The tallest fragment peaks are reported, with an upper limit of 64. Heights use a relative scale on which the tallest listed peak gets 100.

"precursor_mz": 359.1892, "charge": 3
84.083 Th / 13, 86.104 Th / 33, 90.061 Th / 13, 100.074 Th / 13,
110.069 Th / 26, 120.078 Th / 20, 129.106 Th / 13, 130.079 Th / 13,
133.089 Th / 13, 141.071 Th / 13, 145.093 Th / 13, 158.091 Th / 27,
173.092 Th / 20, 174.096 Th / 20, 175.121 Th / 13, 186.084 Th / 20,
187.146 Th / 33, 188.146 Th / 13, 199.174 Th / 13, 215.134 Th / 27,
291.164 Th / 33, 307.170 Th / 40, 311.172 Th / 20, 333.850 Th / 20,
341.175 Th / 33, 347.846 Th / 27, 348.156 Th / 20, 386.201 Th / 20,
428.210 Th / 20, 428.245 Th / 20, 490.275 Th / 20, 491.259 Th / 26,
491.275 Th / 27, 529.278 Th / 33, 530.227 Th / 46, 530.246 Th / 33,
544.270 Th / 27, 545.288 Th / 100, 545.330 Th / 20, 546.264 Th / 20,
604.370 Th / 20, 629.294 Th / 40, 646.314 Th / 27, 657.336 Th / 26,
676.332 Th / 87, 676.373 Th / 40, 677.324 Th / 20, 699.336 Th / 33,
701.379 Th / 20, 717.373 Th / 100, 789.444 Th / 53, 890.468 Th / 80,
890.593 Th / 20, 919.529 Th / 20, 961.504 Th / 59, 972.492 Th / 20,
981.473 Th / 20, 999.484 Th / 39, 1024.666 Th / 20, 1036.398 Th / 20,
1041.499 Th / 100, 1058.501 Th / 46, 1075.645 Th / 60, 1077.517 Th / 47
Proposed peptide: NATLFTHSGK
Confidence: 99%
Calculated monoisotopic mass: 1074.5458 Da
Matched intensity: 26%
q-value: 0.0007
Protein: Queuine tRNA-ribosyltransferase (tgt, O08314)
Organism: Helicobacter pylori
Precursor neutral mass: 1074.546 Da
Residues the ladder does not order: S8-K10
Fragment ions:
immonium K-NH3: 84.083
immonium H: 110.069
immonium F: 120.078
a2+: 158.091
b2+: 186.084
y3+: 291.164
y7-H2O++: 386.201
y4+: 428.210
y5+: 529.278
b5-NH3+: 530.246
y6+: 676.332
y7+: 789.444
y8+: 890.468
y9+: 961.504

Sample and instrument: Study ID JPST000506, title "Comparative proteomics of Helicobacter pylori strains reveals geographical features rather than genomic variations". Recorded for this sample: organism: Helicobacter pylori. Digestion was done with trypsin.